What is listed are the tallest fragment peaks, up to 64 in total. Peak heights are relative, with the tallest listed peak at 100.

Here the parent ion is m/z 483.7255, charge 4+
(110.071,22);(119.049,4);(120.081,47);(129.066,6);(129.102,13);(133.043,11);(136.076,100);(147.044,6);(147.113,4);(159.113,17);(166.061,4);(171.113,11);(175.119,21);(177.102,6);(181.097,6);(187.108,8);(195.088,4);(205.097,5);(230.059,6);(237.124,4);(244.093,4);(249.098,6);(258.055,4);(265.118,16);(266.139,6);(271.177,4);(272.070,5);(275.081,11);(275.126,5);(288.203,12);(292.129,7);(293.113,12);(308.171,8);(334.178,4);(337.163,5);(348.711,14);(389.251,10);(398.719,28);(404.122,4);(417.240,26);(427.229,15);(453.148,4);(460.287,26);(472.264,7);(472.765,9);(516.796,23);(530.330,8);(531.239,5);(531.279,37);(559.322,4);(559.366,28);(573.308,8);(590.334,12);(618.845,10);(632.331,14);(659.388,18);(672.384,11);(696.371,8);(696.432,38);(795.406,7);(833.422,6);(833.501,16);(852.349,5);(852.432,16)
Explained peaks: y_1 at 175.119; y_2 at 288.203; y_3 at 389.251; y_4 at 460.287; y_6 2+ at 348.711; y_7 2+ at 417.240; b_2 at 293.113; b_3 at 453.148; y_2-NH3 at 271.177; y_8-H2O 2+ at 472.264; a_2 at 265.118; int. VA at 171.113; int. GF-CO at 177.102; int. GF at 205.097; int. NE at 244.093; int. C(cam)N at 275.081; int. HH at 275.126; int. HVA at 308.171; int. AQH at 337.163; int. Q(deam)C(cam)N at 404.122; imm H at 110.071; imm F at 120.081; imm C(cam) at 133.043; imm Y at 136.076
First choice: YQ(deam)C(cam)NEGFAQHHVATIR - 0.60; else YQC(cam)N(deam)EGFAQHHVATIR - 0.35
Protein match: Neurocan core protein (NCAN, O14594)
Taxon: Homo sapiens
Observed mass: 1930.873 Da

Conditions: The sample was sourced from Homo sapiens. Experimental condition: clinical group: histologically normal; time: adult; material: frontal cortex; extract: basic reversed-phase peptide fractionation; method: basic reversed-phase fractionation, LTQ Orbitrap Elite; fraction: 21. enzyme=trypsin. Fragmentation = HCD.